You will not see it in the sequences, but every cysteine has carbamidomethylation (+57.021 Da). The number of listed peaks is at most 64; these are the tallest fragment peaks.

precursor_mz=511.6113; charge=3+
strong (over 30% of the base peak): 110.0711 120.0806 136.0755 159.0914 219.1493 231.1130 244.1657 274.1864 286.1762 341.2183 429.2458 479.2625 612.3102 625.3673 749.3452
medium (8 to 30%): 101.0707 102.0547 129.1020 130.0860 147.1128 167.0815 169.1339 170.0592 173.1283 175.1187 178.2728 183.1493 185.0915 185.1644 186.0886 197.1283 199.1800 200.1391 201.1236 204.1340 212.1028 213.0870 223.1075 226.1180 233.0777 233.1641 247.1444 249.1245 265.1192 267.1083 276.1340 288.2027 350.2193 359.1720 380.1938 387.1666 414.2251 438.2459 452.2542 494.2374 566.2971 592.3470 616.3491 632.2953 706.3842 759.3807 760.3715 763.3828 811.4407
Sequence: IVHELNPNFQPPK
Confidence: 99%
Next best: none
Monoisotopic mass: 1531.8147 Da
Explained intensity: 33%
Source protein: Asparagine--tRNA ligase, cytoplasmic (NARS1, O43776)
Residues: 373-385
Observed mass: 1531.812 Da
Peak labels:
* 341.2183 = y3
* 120.0806 = imm(F)
* 110.0711 = imm(H)
* 479.2625 = b4
* 244.1657 = y2
* 350.2193 = b3
* 706.3842 = b6
* 129.1020 = y1-H2O
* 592.3470 = b5
* 380.1938 = int. HEL
* 494.2374 = int. HELN
* 101.0707 = imm(Q)
* 414.2251 = y7++
* 102.0547 = imm(E)
* 147.1128 = y1
* 130.0860 = y1-NH3
* 452.2542 = y4-NH3
* 359.1720 = int. PNF
* 616.3491 = y5
* 185.1644 = a2

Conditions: organism=Homo sapiens. Recorded for this sample: material: conditioned medium; strain: follower subpopulation. The proteins were cleaved with trypsin. The instrument in this experiment was Thermo Orbitrap Fusion Lumos Tribrid; ions were fragmented by HCD.